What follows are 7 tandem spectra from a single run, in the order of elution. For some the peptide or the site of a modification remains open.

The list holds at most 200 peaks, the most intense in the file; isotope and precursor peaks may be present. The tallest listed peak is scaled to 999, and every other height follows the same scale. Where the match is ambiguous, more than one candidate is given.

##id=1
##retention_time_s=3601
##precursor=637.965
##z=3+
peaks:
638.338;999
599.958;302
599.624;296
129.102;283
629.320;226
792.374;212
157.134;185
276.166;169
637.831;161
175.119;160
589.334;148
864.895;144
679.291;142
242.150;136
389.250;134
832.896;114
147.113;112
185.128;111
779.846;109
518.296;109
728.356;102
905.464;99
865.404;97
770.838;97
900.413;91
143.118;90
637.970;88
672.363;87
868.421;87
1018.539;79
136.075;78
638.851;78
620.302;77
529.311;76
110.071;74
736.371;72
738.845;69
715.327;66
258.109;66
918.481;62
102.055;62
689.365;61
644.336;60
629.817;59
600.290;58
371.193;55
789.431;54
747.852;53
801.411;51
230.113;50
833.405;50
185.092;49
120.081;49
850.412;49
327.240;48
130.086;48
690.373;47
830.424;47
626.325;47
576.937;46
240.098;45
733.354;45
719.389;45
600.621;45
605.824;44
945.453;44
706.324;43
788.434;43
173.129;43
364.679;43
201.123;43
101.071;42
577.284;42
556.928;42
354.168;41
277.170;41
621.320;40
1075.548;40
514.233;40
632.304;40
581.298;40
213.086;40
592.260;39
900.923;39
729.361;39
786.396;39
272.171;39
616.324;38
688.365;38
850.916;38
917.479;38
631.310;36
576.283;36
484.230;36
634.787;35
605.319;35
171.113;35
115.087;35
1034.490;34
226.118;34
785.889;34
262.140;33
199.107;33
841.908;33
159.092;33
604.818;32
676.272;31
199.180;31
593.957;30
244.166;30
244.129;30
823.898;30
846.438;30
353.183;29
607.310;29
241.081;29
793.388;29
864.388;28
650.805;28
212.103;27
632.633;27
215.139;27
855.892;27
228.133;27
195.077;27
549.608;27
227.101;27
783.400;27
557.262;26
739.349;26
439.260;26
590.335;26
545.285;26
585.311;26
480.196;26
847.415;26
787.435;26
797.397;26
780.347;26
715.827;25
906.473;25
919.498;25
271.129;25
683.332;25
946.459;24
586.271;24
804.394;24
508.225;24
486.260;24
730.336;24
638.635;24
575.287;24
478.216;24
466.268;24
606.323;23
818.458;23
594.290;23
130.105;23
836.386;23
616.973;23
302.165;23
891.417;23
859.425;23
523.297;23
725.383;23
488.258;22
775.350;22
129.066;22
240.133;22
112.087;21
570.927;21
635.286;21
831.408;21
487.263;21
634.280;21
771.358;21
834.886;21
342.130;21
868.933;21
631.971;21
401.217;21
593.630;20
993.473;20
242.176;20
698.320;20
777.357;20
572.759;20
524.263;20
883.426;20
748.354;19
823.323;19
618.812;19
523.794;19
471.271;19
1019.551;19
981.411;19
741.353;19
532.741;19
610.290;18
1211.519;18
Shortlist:
* DPEDRKPEDWDERPK [90%]
Fragment ions: 102.055 imm E, 112.087 imm R-NH3, 129.102 y1-H2O, 130.086 y1-NH3, 130.105 y1-H2O M+1, 147.113 y1, 159.092 imm W, 185.092 a2, 195.077 b2-H2O, 213.086 b2, 244.166 y2, 342.130 b3, 484.230 b8++, 524.263 y12+++, 529.311 y4, 532.741 b9-H2O++, 586.271 y9++, 599.624 y14+++, 599.958 y14+++ M+1, 600.290 y14+++ M+2, 600.621 y14+++ M+3, 626.325 y5-H2O, 631.971 precursor-H2O+++, 632.304 precursor-NH3+++, 632.633 precursor-NH3+++ M+1, 634.787 b10++, 635.286 b10++ M+1, 637.970 precursor+++, 644.336 y5, 741.353 b6, 785.889 y12++, 786.396 y12++ M+1, 830.424 y6, 834.886 b13++, 841.908 y13-NH3++, 850.412 y13++, 850.916 y13++ M+1, 945.453 y7, 946.459 y7 M+1

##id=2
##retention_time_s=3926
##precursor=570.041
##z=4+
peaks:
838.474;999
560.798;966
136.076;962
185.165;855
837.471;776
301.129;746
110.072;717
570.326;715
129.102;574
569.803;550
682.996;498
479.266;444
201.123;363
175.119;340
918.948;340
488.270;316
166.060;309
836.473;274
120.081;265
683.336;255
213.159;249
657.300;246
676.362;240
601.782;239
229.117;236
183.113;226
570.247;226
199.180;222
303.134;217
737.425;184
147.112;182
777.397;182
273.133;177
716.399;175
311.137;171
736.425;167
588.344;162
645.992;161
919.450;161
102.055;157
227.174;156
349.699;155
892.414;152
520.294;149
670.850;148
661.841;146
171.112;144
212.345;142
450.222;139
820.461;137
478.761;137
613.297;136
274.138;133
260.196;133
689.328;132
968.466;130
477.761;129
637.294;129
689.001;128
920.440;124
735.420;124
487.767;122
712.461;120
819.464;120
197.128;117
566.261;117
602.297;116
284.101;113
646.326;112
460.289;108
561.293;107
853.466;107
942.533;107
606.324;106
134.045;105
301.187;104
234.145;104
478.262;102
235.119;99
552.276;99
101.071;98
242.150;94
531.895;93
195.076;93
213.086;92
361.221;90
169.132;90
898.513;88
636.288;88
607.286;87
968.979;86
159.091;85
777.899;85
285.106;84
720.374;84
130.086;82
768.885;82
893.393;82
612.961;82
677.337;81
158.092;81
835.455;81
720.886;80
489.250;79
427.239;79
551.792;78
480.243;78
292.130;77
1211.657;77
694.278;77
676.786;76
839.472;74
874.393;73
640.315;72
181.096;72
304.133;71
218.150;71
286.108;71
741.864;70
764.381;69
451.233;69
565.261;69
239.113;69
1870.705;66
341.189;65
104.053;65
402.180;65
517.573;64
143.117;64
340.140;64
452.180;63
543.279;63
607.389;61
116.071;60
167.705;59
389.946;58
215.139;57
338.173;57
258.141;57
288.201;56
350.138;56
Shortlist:
* LVEVN[-17.0265]GENVEKETHQQVVSR [40%]
* LVEVNGEN[-17.0265]VEKETHQQVVSR [35%]
These differ only in where the modification sits.
Fragment ions for the first candidate: 101.071 imm Q, 102.055 imm E, 110.072 imm H, 158.092 y1-NH3, 175.119 y1, 185.165 a2, 213.159 b2, 349.699 y6-H2O++, 361.221 y3, 427.239 y7++, 460.289 y4, 477.761 y8++, 478.262 y8++ M+1, 588.344 y5, 606.324 y10++, 612.961 y16+++, 613.297 y16+++ M+1, 645.992 y17+++, 646.326 y17+++ M+1, 661.841 y11-H2O++, 670.850 y11++, 689.001 y18+++, 716.399 y6, 720.374 y12++, 768.885 y13-NH3++, 777.397 y13++, 777.899 y13++ M+1, 835.455 y7-H2O, 853.466 y7, 918.948 y16++, 919.450 y16++ M+1, 920.440 b9-NH3, 968.466 y17++, 1211.657 y10

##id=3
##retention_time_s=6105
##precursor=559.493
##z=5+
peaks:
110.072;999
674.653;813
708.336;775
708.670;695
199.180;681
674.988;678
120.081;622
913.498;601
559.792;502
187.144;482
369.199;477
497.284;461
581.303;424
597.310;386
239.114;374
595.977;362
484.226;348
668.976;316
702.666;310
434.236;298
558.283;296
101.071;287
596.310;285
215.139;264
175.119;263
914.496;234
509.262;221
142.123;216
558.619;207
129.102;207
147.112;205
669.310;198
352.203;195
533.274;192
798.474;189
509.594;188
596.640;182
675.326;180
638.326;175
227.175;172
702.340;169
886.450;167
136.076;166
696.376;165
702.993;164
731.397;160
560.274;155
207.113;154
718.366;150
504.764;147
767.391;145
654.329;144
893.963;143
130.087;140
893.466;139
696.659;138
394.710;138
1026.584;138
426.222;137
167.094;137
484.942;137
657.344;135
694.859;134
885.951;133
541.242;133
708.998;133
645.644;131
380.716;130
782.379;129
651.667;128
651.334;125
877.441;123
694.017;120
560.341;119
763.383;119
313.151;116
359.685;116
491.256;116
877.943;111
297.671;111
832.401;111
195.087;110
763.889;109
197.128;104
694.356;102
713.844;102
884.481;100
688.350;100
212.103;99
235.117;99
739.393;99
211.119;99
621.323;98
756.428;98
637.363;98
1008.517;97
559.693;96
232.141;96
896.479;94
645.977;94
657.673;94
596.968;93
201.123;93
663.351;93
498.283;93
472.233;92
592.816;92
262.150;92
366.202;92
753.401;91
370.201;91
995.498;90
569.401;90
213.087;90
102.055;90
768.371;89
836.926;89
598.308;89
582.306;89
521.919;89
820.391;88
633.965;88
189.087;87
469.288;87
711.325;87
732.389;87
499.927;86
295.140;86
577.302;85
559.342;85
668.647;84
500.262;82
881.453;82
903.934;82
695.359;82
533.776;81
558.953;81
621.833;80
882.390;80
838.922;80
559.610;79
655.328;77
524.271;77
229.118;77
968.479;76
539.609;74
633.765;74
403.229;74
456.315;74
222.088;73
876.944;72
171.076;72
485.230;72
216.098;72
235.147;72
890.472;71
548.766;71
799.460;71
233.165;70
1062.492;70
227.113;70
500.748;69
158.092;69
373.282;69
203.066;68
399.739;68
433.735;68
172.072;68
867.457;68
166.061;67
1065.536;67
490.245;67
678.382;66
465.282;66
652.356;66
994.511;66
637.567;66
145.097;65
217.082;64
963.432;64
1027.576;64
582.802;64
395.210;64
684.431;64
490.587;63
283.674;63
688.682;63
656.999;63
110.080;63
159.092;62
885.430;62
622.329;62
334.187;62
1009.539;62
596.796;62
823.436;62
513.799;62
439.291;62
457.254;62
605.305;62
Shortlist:
* SRPGVPHPD[+57.0215]IQFHFLPSQVIDHGR [35%]
* SRPGVPHPDIQFH[+57.0215]FLPSQVIDHGR [25%]
* SRPGVPH[+57.0215]PDIQFHFLPSQVIDHGR [10%]
These differ only in where the modification sits.
Fragment ions for the first candidate: 101.071 imm Q, 110.072 imm H, 120.081 imm F, 158.092 y1-NH3, 175.119 y1, 227.113 b2-NH3, 232.141 y2, 295.140 internal PSQ-H2O, 297.671 b6++, 313.151 internal PSQ, 334.187 internal VPH, 366.202 b7++, 369.199 y3, 370.201 y3 M+1, 469.288 a5, 484.226 y4, 485.230 y4 M+1, 497.284 b5, 498.283 b5 M+1, 500.748 b9++, 504.764 y9++, 509.262 b13+++, 509.594 b13+++ M+1, 577.302 b6-NH3, 595.977 b15+++, 596.310 b15+++ M+1, 596.640 b15+++ M+2, 596.968 b15+++ M+3, 597.310 y5, 598.308 y5 M+1, 621.323 b11++, 657.344 b17+++, 657.673 b17+++ M+1, 688.350 y17+++, 688.682 y17+++ M+1, 694.859 b12++, 695.359 b12++ M+1, 696.376 y6, 731.397 b7, 763.383 b13++, 763.889 b13++ M+1, 836.926 b14++, 893.466 b15++, 893.963 b15++ M+1, 1008.517 y9

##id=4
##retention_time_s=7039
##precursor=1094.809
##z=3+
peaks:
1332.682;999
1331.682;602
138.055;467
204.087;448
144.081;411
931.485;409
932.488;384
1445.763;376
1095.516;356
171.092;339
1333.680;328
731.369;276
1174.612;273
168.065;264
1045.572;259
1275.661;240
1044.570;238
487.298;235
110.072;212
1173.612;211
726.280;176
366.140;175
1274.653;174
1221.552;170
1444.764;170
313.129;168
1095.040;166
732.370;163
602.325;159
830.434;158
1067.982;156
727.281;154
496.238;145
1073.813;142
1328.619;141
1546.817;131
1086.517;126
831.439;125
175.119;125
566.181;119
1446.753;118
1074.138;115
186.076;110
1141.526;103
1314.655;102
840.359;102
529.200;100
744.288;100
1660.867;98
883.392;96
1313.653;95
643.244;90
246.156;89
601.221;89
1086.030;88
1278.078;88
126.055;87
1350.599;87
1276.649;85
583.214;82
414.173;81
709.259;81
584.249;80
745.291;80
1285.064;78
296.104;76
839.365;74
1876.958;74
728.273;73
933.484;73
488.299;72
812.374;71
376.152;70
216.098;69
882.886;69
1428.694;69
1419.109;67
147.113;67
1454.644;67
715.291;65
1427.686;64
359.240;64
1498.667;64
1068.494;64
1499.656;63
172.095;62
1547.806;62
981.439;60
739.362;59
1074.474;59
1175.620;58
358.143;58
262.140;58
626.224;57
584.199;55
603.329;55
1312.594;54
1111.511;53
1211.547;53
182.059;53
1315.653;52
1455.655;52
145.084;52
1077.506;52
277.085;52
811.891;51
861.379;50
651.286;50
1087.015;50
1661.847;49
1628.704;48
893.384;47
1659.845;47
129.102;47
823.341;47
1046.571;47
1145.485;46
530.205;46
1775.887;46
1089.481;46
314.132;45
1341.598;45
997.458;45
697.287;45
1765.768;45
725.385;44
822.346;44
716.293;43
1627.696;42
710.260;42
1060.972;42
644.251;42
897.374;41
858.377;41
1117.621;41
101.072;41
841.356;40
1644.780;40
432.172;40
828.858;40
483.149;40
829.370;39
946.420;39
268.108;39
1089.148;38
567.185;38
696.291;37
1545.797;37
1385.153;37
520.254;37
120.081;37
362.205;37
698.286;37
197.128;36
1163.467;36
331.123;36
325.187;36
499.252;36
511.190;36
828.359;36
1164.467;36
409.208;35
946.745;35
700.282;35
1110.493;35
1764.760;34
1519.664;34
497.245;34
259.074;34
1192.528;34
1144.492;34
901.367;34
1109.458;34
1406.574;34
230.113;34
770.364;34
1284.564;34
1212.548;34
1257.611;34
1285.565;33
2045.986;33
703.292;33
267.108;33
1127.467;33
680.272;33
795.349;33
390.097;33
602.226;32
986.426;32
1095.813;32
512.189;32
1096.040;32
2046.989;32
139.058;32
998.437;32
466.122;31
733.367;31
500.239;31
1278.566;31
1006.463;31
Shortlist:
* [+27.9949]-M[+15.9949]TVAHMWFDNQIHEADTTENQSGVSFDK [40%]
Fragment ions: 101.072 imm Q, 110.072 imm H, 120.081 imm F, 129.102 y1-H2O, 147.113 y1, 259.074 b2-H2O, 262.140 y2, 277.085 b2, 358.143 b6++, 376.152 b3, 409.208 y3, 496.238 y4, 497.245 y4 M+1, 520.254 b5-CH4SO, 584.249 b5, 651.286 b6-CH4SO, 697.287 b6-H2O, 698.286 b6-H2O M+1, 703.292 b11++, 715.291 b6, 716.293 b6 M+1, 739.362 y7, 828.359 b13++, 828.858 b13++ M+1, 882.886 y16++, 883.392 y16++ M+1, 901.367 b7, 1110.493 y10, 1163.467 b9, 1164.467 b9 M+1, 1211.547 y11, 1212.548 y11 M+1, 1284.564 y22++, 1285.064 y22++ M+1, 1285.565 y22++ M+2, 1312.594 y12, 1454.644 b12-CH4SO, 1455.655 b12-CH4SO M+1, 1498.667 y14, 1627.696 y15, 1628.704 y15 M+1, 1764.760 y16, 1765.768 y16 M+1

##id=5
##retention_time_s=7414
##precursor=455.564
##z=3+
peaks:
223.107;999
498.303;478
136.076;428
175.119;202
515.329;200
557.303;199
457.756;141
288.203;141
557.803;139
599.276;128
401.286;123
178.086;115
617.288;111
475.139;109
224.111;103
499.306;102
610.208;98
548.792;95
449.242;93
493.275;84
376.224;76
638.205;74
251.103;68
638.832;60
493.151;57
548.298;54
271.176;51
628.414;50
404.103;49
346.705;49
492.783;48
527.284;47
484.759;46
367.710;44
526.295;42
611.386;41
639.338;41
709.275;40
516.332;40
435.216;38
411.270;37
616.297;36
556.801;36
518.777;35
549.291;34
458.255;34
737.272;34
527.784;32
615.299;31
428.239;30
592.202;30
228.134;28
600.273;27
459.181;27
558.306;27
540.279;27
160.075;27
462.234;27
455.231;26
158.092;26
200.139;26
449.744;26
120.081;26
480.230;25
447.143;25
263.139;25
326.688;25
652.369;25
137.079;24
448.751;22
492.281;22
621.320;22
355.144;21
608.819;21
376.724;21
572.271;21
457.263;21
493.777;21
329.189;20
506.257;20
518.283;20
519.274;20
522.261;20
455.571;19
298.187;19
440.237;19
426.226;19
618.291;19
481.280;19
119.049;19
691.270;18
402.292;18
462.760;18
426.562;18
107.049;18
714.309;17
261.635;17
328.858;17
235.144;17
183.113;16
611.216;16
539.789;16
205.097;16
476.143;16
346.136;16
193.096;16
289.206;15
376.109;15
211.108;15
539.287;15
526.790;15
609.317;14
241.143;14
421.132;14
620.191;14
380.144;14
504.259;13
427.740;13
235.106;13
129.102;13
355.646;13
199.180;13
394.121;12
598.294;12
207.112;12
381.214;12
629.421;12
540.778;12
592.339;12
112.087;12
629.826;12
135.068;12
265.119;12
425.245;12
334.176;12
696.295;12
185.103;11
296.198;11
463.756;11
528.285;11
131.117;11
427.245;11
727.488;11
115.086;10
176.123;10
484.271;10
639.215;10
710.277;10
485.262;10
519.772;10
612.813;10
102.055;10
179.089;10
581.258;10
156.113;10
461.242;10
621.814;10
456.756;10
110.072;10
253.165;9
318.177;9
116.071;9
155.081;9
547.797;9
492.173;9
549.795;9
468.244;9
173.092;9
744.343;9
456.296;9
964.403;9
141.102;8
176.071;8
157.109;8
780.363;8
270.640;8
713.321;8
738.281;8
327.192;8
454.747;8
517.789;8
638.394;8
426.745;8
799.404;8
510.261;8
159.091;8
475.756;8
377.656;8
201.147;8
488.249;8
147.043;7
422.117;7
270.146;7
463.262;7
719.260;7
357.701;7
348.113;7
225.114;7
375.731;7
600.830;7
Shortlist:
* SYEAYVLNIIR, carrying an aluminium ion in place of three protons (+23.958 Da) at an undetermined site [90%]
Fragment ions: 112.087 imm R-NH3, 136.076 imm Y, 137.079 imm Y M+1, 157.109 y1-H2O, 158.092 y1-NH3, 175.119 y1, 176.123 y1 M+1, 200.139 internal LN-CO, 201.147 y3++, 207.112 internal AY-CO, 223.107 a2, 224.111 a2 M+1, 225.114 a2 M+2, 228.134 internal LN, 235.106 internal AY, 235.144 internal YV-CO, 251.103 b2, 263.139 internal YV, 271.176 y2-NH3, 288.203 y2, 289.206 y2 M+1, 334.176 internal AYV, 376.109 a3, 376.224 internal YVL, 401.286 y3, 402.292 y3 M+1, 404.103 b3, 447.143 a4, 475.139 b4, 476.143 b4 M+1, 498.303 y4-NH3, 499.306 y4-NH3 M+1, 515.329 y4, 516.332 y4 M+1, 548.792 y9-H2O++, 549.291 y9-H2O++ M+1, 549.795 y9-H2O++ M+2, 610.208 a5, 611.216 a5 M+1, 611.386 y5-NH3, 620.191 b5-H2O, 628.414 y5, 629.421 y5 M+1, 638.205 b5, 709.275 a6, 710.277 a6 M+1, 719.260 b6-H2O, 727.488 y6, 737.272 b6, 738.281 b6 M+1, 964.403 b8

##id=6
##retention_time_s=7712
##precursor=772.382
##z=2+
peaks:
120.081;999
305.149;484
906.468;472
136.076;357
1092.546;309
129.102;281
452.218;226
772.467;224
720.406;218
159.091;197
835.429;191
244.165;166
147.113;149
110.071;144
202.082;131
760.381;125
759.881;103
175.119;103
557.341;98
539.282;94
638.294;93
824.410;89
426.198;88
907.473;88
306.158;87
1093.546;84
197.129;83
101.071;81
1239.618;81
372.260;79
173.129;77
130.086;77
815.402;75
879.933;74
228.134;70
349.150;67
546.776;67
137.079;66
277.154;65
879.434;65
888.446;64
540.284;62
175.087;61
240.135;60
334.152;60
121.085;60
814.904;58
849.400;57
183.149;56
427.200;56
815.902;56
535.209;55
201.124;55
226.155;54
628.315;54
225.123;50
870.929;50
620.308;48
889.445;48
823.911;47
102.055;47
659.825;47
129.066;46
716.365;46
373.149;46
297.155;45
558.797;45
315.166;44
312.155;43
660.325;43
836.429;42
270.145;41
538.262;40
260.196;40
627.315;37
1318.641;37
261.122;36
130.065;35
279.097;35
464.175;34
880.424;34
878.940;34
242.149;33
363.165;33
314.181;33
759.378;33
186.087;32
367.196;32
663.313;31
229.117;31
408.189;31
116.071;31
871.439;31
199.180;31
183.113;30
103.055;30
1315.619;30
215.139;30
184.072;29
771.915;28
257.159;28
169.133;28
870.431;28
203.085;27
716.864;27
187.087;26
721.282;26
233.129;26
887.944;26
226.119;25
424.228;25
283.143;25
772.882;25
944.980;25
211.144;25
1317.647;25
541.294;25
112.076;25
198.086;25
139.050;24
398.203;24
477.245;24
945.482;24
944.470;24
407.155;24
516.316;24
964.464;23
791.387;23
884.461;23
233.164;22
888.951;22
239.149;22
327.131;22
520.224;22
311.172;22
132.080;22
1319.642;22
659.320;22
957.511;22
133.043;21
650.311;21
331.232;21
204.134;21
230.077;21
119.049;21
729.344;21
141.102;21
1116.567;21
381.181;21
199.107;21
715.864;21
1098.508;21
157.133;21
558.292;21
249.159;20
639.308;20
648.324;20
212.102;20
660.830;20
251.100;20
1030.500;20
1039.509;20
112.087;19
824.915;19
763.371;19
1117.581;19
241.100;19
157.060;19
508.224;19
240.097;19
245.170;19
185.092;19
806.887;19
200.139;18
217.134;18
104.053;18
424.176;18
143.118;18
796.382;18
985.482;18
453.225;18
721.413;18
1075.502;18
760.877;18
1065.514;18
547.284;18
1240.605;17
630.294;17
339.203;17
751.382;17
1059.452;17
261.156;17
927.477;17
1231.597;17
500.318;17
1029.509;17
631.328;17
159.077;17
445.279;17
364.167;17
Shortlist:
* [+27.9949]-YLFWADYGQKPK [85%]
Fragment ions: 101.071 imm Q, 120.081 imm F, 121.085 imm F M+1, 129.102 y1-H2O, 130.086 y1-NH3, 136.076 imm Y, 137.079 imm Y M+1, 147.113 y1, 159.091 imm W, 186.087 internal GQ, 226.155 y2-H2O, 244.165 y2, 245.170 y2 M+1, 251.100 internal DY-CO, 257.159 internal QK, 277.154 a2, 279.097 internal DY, 305.149 b2, 306.158 internal FW-CO, 314.181 internal GQK, 334.152 internal FW, 349.150 internal YGQ, 372.260 y3, 373.149 internal WAD, 407.155 internal ADYG, 452.218 b3, 453.225 b3 M+1, 464.175 internal DYGQ, 477.245 internal YGQK, 500.318 y4, 538.262 y9-NH3++, 546.776 y9++, 557.341 y5, 620.308 y10++, 638.294 b4, 720.406 y6, 721.413 y6 M+1, 763.371 precursor-H2O++, 835.429 y7, 836.429 y7 M+1, 906.468 y8, 907.473 y8 M+1, 1092.546 y9, 1093.546 y9 M+1, 1239.618 y10

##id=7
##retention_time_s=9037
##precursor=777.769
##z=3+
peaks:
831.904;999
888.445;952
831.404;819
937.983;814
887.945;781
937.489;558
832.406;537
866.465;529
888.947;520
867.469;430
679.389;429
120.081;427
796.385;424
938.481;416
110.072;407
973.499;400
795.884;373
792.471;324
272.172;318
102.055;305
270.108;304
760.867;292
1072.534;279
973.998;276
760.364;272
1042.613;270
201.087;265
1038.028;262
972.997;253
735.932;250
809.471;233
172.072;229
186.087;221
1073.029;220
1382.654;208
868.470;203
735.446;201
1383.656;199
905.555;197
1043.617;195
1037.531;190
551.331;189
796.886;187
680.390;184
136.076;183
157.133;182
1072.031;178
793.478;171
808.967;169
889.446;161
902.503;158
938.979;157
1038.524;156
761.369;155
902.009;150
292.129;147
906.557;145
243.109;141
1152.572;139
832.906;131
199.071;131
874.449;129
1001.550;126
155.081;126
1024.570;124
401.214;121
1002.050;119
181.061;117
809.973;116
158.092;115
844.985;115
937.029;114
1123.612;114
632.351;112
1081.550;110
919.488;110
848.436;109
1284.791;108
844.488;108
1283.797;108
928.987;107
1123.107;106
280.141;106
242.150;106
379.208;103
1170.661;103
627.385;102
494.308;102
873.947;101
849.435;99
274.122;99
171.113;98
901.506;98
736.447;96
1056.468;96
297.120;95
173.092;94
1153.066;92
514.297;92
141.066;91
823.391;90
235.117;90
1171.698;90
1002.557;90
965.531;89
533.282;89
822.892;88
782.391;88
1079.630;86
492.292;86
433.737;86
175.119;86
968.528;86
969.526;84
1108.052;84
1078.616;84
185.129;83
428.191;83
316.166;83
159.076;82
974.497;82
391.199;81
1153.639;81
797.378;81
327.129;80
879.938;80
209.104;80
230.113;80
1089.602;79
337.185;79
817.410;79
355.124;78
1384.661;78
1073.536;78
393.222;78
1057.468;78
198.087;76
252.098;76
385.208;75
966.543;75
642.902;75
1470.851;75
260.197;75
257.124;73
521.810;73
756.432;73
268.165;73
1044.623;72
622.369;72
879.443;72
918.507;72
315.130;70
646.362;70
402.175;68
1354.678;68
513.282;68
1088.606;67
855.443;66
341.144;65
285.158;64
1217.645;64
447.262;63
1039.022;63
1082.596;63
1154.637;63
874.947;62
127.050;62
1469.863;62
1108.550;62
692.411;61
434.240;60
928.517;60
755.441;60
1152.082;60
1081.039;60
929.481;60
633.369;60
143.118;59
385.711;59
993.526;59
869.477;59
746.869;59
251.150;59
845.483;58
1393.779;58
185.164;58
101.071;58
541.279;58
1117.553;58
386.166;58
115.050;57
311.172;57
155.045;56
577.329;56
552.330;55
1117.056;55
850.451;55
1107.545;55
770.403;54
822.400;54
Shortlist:
* YQVLLDGLVLQGLYQ[+0.9840]LLEPR [80%]
Fragment ions: 101.071 imm Q, 102.055 imm E, 136.076 imm Y, 158.092 y1-NH3, 175.119 y1, 272.172 y2, 274.122 b2-H2O, 292.129 b2, 391.199 b3, 401.214 y3, 514.297 y4, 627.385 y5, 756.432 y6, 919.488 y7, 1089.602 y9, 1217.645 y10

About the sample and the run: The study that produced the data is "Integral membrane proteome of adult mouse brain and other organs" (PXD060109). organism=Mus musculus. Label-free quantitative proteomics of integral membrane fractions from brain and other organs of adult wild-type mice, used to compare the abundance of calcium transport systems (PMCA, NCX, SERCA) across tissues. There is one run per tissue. Conditions of this sample: genotype: wild type; material: kidney; extract: integral membrane fraction (carbonate-extracted); time: adult. Proteins were subjected to digestion with trypsin.